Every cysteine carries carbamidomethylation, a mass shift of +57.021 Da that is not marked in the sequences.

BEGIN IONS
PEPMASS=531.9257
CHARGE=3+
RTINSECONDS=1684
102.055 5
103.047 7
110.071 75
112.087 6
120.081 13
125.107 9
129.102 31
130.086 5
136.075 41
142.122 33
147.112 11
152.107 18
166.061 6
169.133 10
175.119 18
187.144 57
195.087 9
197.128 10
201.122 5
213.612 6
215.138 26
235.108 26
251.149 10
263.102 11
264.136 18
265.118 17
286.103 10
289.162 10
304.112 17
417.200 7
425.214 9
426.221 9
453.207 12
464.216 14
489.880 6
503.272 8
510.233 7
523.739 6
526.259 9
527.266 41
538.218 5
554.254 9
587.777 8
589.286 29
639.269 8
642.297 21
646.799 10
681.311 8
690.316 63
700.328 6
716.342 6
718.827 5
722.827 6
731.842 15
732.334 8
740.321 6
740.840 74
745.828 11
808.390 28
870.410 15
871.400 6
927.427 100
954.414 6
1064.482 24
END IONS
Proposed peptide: LTSDIHGEVDTHNR [confident, 99%]
Modifications: none
Molecular formula: C65H104N22O25
Theoretical neutral mass: 1592.7543 Da
Mass error: +0.6 ppm
Matched intensity: 66%
Backbone bonds with an ion: 12 of 13
Precursor neutral mass: 1592.755 Da
Order not fixed by the main ion series: E8-V9
Peaks accounted for:
mz,ion
102.055,Imm-E
110.071,Imm-H
112.087,Imm-R-NH3
175.119,y1
187.144,a2
195.087,HG internal
197.128,b2-H2O
213.612,y3++
215.138,b2
251.149,IH internal
264.136,y4++
286.103,TSD-H2O internal
289.162,y2
304.112,TSD internal
417.200,b4
426.221,y3
453.207,SDIH internal
464.216,y8++
510.233,y4-NH3
523.739,y9-H2O++
527.266,y4
589.286,y10++
642.297,y5
646.799,y11++
681.311,y12-H2O++
690.316,y12++
731.842,y13-H2O++
732.334,y13-NH3++
740.840,y13++
870.410,y7
927.427,y8
1064.482,y9

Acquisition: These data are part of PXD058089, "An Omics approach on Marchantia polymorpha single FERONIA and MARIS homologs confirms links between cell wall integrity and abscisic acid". The sample is from Marchantia polymorpha. The study compares Marchantia polymorpha knock-down mutants of the FERONIA homolog (Mpfer-1) and the MARIS homolog (Mpmri-1) with wild-type Tak-1 and Tak-2 by transcriptomics and proteomics. It asks how these cell wall integrity components regulate defense and abscisic acid responses. Sample details: run type: fraction series; material: thallus with rhizoids; pooled conditions: Tak-1, Tak-2, Mpfer-1, Mpmri-1; extract: strong cation exchange fractionation; fraction: SCX fraction 8. For digestion, trypsin was used. Setup: Q Exactive Plus, HCD.